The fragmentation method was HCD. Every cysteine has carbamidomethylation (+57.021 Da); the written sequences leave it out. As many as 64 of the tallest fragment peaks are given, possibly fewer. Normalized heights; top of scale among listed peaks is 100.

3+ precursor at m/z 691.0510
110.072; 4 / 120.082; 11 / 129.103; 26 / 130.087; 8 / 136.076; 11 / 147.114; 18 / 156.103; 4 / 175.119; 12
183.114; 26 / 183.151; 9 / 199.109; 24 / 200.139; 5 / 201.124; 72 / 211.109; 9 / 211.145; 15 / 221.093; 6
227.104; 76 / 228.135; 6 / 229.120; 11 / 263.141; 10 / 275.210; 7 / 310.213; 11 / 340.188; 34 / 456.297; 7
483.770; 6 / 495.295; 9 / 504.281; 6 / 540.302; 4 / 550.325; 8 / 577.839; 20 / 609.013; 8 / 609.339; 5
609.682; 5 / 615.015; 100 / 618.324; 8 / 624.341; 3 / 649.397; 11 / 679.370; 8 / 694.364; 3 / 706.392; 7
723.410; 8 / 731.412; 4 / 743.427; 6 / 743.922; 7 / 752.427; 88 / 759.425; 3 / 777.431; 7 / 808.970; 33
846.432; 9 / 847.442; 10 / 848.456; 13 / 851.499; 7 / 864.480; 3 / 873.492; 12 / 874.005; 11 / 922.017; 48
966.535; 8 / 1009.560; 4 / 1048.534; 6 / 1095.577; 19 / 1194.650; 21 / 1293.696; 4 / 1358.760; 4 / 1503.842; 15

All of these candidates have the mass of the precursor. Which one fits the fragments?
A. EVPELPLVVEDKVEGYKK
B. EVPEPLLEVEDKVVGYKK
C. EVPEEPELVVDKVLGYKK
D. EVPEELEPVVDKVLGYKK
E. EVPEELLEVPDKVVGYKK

A, sequence EVPELPLVVEDKVEGYKK. b and y ions with a match: 17 for A, 8 for B, 7 for C, 7 for D and 7 for E.

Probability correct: 99%
Fragment matches:
129.103  y1-H2O
130.087  y1-NH3
136.076  imm(Y)
147.114  y1
183.151  int LP-CO
199.109  int PE-CO
201.124  a2
211.109  b2-H2O
211.145  int LP
221.093  int GY
227.104  int PE
229.120  b2
275.210  y2
310.213  int PLV
340.188  int PEL
483.770  y8 2+
495.295  y4
550.325  int PELPL
615.015  y16 3+
624.341  y5
649.397  int PELPLV
706.392  y6-NH3
723.410  y6
743.427  y13-H2O 2+
743.922  y13-NH3 2+
752.427  y13 2+
808.970  y14 2+
851.499  y7
864.480  y15-H2O 2+
873.492  y15 2+
922.017  y16 2+
966.535  y8
1095.577  y9
1194.650  y10
1293.696  y11
1503.842  y13